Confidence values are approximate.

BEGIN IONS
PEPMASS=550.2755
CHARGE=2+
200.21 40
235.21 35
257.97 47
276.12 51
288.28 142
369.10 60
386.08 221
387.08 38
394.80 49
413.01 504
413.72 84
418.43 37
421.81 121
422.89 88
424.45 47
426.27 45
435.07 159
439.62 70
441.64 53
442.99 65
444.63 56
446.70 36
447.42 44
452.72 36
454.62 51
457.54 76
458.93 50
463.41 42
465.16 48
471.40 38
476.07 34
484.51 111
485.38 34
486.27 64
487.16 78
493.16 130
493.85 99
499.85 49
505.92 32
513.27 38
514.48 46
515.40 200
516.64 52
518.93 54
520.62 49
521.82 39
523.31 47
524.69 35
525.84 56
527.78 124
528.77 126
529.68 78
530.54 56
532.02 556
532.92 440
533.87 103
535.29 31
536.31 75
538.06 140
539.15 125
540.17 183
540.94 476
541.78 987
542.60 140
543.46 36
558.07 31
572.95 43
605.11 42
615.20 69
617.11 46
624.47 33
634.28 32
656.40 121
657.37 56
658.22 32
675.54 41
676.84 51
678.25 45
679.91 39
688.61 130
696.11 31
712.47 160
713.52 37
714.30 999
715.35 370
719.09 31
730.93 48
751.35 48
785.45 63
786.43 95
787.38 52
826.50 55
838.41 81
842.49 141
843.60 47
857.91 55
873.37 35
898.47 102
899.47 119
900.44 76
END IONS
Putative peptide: WAQPGHFTR
Est. probability: 99%
Lower-ranked matches: none
PTMs: none; Chemical formula: C51H70N16O12; Mass error: +0.5 ppm; Intensity explained: 30%; Precursor neutral mass: 1098.536 Da
Marked peaks: y2 at 276.12, b3-NH3 at 369.10, b3 at 386.08, b3 iso1 at 387.08, b7++ or y7-H2O++ at 413.01, y7++ at 421.81, b4-H2O at 465.16, b5 at 540.17, p-H2O++ at 540.94, y6 at 714.30, y6 iso1 at 715.35, y7 at 842.49, y7 iso1 at 843.60

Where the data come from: Sample from Ceratopteris richardii. Experimental condition: run type: fraction series; material: frond extract; extract: native extract, size exclusion chromatography. The peptides result from digestion with trypsin. Data were collected on Orbitrap Fusion. Fragment m/z values are accurate only to about 0.5.